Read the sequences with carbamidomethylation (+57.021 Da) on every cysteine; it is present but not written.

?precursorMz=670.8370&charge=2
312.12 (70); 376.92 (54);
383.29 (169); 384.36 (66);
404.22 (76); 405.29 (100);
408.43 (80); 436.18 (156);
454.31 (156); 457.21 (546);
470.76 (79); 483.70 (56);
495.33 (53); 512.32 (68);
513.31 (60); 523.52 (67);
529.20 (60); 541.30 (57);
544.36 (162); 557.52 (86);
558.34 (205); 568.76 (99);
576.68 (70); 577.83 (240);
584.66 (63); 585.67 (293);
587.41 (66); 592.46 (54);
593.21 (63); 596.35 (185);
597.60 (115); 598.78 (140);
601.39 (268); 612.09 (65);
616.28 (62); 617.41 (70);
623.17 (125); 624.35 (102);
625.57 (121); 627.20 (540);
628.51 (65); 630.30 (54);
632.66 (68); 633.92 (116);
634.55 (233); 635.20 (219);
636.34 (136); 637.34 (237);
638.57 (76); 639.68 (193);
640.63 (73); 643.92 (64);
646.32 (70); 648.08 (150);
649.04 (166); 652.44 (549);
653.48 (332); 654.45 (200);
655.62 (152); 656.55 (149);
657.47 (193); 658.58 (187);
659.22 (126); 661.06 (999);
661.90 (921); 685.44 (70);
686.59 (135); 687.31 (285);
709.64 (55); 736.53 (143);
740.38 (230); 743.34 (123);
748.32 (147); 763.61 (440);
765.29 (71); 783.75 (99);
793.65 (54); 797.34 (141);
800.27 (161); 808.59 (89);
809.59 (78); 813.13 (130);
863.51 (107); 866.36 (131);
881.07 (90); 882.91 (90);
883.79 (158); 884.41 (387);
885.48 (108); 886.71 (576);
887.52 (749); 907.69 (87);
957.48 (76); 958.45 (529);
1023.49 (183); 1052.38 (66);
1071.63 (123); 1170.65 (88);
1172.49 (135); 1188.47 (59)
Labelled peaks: 558.34 y4+, 687.31 y5+ +E, 887.52 y7+ +SL, 958.45 y8+ +A, 1071.63 y9+ +L, 1172.49 y10+ +T, 383.29 b4+, 454.31 b5+ +A, 1188.47 b11+, 1170.65 b11-H2O+
Putative peptide: APTLASLENCMK(+6.02)
Estimated probability: 99%
Alternative assignments: none found
PTMs: a heavy SILAC label on K12
Molecular formula: C49[13C]6H95N15O19S2
Intensity explained: 15%
Source protein: Translocation protein SEC63 homolog (Sec63, Q8VHE0)
Position in protein: 357-368
Precursor neutral mass: 1339.659 Da
Residues whose order the peaks leave open: A1-P2, S6-L7, N9-M11

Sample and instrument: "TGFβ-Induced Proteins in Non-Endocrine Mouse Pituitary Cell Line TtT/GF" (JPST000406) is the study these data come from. The sample originates from Mus musculus. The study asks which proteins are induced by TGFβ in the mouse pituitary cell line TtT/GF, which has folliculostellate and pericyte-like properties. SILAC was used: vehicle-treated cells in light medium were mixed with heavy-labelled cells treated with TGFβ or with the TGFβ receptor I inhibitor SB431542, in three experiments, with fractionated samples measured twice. Digestion was done with trypsin. Which instrument? LTQ Orbitrap. Fragment masses are of low resolution, good to about 0.5 m/z.